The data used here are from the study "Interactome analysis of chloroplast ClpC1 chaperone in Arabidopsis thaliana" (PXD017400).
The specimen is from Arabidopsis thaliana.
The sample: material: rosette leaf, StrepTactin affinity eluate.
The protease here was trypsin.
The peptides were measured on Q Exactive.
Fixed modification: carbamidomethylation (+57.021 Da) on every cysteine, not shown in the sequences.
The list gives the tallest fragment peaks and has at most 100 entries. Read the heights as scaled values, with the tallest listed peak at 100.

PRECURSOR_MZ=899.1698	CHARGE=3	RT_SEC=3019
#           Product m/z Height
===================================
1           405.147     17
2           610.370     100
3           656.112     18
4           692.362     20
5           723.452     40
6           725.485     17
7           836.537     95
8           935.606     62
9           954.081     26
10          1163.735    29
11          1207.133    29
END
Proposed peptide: GFLGAKQLEDALTGMDLVIIPAGIPR
Estimated probability: 60%
Competing matches: none close
Neutral mass: 2694.488 Da
Fragment matches: {"405.147": "internal TGMD", "610.370": "y6", "723.452": "y7", "836.537": "y8", "935.606": "y9"}